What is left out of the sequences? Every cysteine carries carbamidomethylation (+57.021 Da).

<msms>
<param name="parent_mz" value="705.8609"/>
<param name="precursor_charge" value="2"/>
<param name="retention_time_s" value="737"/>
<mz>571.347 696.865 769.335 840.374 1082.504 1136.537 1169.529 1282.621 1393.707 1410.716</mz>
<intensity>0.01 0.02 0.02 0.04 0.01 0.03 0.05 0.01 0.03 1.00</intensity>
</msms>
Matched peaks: 769.34 y6 | 840.37 y7 +A | 1082.50 y9 +EI | 1169.53 y10 +S | 1282.62 y11 +L | 571.35 b5 | 1136.54 b10 | 696.87 prec-18^2 | 1410.72 prec
Interpretation: KLSEIASYEDQK
Confidence: 99%
Modifications: none
Chemical formula: C61H99N15O23
Monoisotopic mass: 1409.7038 Da
Precursor error: +2.4 ppm
Backbone bonds with an ion: 6 of 11
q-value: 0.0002
Precursor neutral mass: 1409.707 Da
Order taken from the database: E4-I5, S7-D10, Q11-K12

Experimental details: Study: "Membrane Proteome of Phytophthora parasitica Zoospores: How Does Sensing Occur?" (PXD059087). The sample derives from Phytophthora nicotianae. The study asks which membrane proteins of Phytophthora parasitica zoospores could mediate environmental sensing, and whether they are polarized between flagella and cell body. Flagella and cell bodies were separated by vortexing, enriched for membrane proteins, gel-fractionated into bands and analysed by label-free LC-MS/MS in four biological replicates per fraction. Recorded for this sample: material: zoospore flagella membrane fraction; time: zoospore stage; medium: V8 liquid medium, then 2% water agar for 7 days, zoospores released in water; extract: membrane-enriched (Mem-PER), SDS-PAGE gel band in-gel tryptic digest. Peptides were generated by digestion with trypsin. Recorded on timsTOF Pro.